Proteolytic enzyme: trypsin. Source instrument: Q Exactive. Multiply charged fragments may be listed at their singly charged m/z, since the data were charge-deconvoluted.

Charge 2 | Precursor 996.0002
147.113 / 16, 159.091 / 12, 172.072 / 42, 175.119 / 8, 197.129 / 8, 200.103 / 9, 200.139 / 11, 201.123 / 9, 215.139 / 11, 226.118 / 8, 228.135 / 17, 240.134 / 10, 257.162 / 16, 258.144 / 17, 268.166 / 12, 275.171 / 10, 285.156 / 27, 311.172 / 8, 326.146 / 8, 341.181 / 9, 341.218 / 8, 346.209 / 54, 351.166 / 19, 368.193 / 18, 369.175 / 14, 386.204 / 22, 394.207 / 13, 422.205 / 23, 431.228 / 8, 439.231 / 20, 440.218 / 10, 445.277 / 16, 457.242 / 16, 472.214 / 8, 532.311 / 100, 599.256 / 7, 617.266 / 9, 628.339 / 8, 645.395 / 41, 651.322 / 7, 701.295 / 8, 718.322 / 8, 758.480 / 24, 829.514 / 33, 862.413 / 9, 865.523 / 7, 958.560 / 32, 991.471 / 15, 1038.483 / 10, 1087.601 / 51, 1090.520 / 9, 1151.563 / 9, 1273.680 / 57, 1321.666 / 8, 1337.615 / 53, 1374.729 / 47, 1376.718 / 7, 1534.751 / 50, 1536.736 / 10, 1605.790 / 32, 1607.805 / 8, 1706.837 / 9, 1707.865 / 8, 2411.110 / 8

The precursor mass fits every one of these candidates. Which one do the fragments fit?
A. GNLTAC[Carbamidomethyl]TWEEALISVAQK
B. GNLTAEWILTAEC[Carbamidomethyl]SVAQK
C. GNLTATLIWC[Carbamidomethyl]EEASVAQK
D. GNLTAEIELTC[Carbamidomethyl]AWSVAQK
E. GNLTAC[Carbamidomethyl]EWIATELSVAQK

GNLTAC[Carbamidomethyl]TWEEALISVAQK, choice A. The counts of b and y ions that match are 21 for A, 12 for B, 12 for C, 12 for D and 15 for E.

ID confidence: confident
Fragment matches: y5 (532.311), y11 (1273.680), y3 (346.209), y10 (1087.601), y13 (1534.751), y12 (1374.729), b2 (172.072), y6 (645.395), y8 (829.514), y9 (958.560), y14 (1605.790), b3 (285.156), y7 (758.480), b4 (386.204), b5-H2O (439.231), b4-H2O (368.193), int(NL) (228.135), y2-NH3 (258.144), y4 (445.277), y1 (147.113), a3 (257.162), b5 (457.242), b4-NH3 (369.175), Imm-W (159.091), int(LT) (215.139), int(NL-CO) (200.139), y2 (275.171), b5-NH3 (440.218), b6 (617.266), int(AQ) (200.103), y15 (1706.837), int(IS) (201.123), b7 (718.322), b7-NH3 (701.295), int(LT-H2O) (197.129), y11-H2O^2+ (628.339), b6-H2O (599.256)